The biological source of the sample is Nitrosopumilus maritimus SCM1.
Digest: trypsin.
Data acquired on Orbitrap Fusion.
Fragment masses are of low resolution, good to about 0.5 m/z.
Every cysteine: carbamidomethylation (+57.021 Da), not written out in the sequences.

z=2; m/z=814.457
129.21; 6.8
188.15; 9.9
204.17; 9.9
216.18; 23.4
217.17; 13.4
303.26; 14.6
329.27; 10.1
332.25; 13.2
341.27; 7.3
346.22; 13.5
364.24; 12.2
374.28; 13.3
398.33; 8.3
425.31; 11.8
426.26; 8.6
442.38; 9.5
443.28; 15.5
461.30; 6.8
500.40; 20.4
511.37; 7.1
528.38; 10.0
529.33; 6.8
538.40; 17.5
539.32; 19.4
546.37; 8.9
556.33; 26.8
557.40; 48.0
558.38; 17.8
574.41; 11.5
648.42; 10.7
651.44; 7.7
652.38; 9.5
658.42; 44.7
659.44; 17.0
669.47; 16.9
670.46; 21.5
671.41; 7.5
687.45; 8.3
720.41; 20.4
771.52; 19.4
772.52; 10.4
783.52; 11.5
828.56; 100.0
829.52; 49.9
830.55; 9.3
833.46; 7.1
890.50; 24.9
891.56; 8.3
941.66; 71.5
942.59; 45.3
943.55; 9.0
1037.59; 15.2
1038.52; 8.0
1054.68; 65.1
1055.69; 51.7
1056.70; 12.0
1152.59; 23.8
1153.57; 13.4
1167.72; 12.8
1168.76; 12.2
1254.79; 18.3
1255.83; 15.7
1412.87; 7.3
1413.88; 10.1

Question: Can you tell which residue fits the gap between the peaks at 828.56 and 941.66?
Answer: The two peaks differ by 113.10; this matches leucine or isoleucine (L/I), residue mass 113.08.

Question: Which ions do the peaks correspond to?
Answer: [(204.17, "y2"), (332.25, "y4"), (500.40, "y6"), (557.40, "y7"), (658.42, "y8"), (771.52, "y9"), (828.56, "y10"), (941.66, "y11"), (1054.68, "y12"), (1167.72, "y13"), (1254.79, "y14"), (1412.87, "y16"), (216.18, "b2"), (374.28, "b4"), (461.30, "b5"), (574.41, "b6"), (687.45, "b7"), (129.21, "y1-H2O"), (539.32, "y7-H2O"), (443.28, "b5-H2O"), (556.33, "b6-H2O"), (669.47, "b7-H2O"), (670.46, "b7-NH3"), (783.52, "b8-NH3"), (188.15, "a2"), (346.22, "a4"), (546.37, "a6"), (558.38, "y7 iso1"), (671.41, "b7-NH3 iso1"), (829.52, "y10 iso1"), (942.59, "y11 iso1"), (1055.69, "y12 iso1"), (1255.83, "y14 iso1")]

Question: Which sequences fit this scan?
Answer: NTGTSIIIGITGPAGAGK, 99%

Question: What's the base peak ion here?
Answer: At m/z 828.56 the ion is y10, which denotes the last 10 residues (GITGPAGAGK), charge 1+.

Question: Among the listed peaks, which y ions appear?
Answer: y2, y4, y6, y7, y8, y9, y10, y11, y12, y13, y14 and y16.

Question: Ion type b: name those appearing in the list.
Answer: b2, b4, b5, b6 and b7.

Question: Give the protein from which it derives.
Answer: LAO/AO transport system ATPase (Nmar_0955, A9A2E0), residues 39 to 56.